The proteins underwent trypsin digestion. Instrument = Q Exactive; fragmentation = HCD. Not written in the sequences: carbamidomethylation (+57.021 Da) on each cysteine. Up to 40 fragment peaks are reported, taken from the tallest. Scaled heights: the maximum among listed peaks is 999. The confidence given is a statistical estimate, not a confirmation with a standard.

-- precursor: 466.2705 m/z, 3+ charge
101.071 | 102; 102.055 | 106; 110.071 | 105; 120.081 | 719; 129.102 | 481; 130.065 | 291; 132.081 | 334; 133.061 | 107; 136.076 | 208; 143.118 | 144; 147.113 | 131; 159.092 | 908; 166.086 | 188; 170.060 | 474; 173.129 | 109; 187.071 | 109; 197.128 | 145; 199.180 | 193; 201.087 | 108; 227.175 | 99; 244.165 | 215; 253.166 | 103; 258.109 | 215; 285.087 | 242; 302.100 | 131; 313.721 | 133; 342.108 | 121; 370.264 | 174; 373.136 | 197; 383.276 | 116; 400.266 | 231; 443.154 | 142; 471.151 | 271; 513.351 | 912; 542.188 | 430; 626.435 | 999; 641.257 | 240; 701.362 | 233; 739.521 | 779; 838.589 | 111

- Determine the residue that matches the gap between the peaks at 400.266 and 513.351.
  Gap of 113.085 observed, consistent with residue mass 113.084 for leucine or isoleucine (L/I).

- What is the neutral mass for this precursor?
  A neutral mass of 1395.790 Da follows from (m/z − 1.00728) × 3.

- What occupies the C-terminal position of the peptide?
  K = lysine.

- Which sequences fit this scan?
  WDGEAVLLLRPK
Certainty: 0.99

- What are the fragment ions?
  102.06: imm. E, 129.10: y_1-H2O, 147.11: y_1, 159.09: imm. W, 187.07: internal GE, 199.18: internal LL-CO, 201.09: internal EA, 227.18: internal LL, 244.17: y_2, 258.11: internal GEA, 302.10: internal DGE, 313.72: y_5 2+, 370.26: y_6 2+, 373.14: internal DGEA, 383.28: internal LLR, 400.27: y_3, 513.35: y_4, 626.44: y_5, 739.52: y_6, 838.59: y_7

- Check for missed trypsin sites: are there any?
  Missed sites: 0.

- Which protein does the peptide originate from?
  Cytochrome P450 (NEMVEDRAFT_v1g176140, A7T162), residues 461 to 472.

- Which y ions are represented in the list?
  y1, y2, y3, y4, y5, y6 and y7.

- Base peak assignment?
  Assignment for m/z 626.435: y_5, i.e. the last 5 residues (LLRPK), charge 1+.